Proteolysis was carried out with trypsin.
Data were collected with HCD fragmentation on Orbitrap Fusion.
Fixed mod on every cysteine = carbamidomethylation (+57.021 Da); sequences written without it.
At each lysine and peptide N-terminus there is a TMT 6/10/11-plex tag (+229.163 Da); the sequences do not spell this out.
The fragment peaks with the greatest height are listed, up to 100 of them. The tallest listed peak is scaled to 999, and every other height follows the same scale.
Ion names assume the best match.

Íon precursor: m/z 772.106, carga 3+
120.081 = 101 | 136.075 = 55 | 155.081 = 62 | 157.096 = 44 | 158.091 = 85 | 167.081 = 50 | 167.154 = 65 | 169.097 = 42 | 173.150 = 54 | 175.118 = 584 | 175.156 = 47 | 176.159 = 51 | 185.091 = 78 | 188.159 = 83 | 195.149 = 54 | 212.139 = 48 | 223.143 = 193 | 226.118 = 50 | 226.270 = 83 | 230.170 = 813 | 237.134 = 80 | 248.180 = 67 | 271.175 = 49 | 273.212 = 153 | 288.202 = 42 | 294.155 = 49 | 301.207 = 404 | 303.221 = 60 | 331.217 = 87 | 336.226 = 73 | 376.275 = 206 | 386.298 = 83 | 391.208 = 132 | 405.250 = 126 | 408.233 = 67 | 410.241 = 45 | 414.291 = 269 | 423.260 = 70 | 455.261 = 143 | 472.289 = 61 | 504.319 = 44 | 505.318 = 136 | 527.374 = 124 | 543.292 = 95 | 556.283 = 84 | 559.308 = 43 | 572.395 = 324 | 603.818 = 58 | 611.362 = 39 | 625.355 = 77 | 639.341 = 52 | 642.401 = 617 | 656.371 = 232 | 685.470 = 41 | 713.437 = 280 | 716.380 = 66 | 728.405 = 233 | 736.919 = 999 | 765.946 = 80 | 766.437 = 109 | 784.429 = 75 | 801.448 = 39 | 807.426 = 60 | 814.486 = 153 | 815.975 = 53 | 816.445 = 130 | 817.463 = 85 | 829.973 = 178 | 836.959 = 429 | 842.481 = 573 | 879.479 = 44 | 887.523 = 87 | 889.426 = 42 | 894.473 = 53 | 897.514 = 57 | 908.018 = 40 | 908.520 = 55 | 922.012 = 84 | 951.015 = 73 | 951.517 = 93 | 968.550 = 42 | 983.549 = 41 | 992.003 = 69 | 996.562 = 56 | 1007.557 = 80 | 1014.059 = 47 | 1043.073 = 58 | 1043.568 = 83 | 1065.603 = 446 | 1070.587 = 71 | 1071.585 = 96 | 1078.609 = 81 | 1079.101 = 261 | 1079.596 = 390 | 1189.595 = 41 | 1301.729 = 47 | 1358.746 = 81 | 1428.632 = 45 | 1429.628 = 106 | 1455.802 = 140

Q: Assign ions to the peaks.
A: 175.12 = y1 | 288.20 = y2 | 472.29 = y4 | 656.37 = y6 | 784.43 = y7 | 897.51 = y8 | 968.55 = y9 | 1065.60 = y10 | 611.36 = y11(2+) | 736.92 = y14(2+) | 836.96 = y16(2+) | 894.47 = y17(2+) | 951.02 = y18(2+) | 1007.56 = y19(2+) | 301.21 = b1 | 414.29 = b2 | 527.37 = b3 | 642.40 = b4 | 713.44 = b5 | 842.48 = b6 | 996.56 = b8 | 625.36 = b10(2+) | 765.95 = b13(2+) | 829.97 = b14(2+) | 922.01 = b16(2+) | 1014.06 = b18(2+) | 158.09 = y1-NH3 | 271.18 = y2-NH3 | 455.26 = y4-NH3 | 639.34 = y6-NH3 | 951.52 = y9-NH3 | 1301.73 = y12-NH3 | 1358.75 = y13-NH3 | 1455.80 = y14-NH3 | 728.41 = y14-NH3(2+) | 273.21 = a1 | 386.30 = a2 | 814.49 = a6 | 766.44 = p-NH3(3+) | 155.08 = internal PG | 157.10 = internal PS-CO | 167.08 = internal PS-H2O | 169.10 = internal PA | 185.09 = internal PS | 226.12 = internal QP | 408.23 = internal PGPR | 410.24 = internal PALQ | 230.17 = whole tag

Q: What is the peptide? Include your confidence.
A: AILDAEPGPRPALQPSPSIR
Certainty: near certain, 99%

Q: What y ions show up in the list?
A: y1, y2, y4, y6, y7, y8, y9, y10, y11, y14, y16, y17, y18 and y19.

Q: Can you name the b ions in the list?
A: b1, b2, b3, b4, b5, b6, b8, b10, b13, b14, b16 and b18.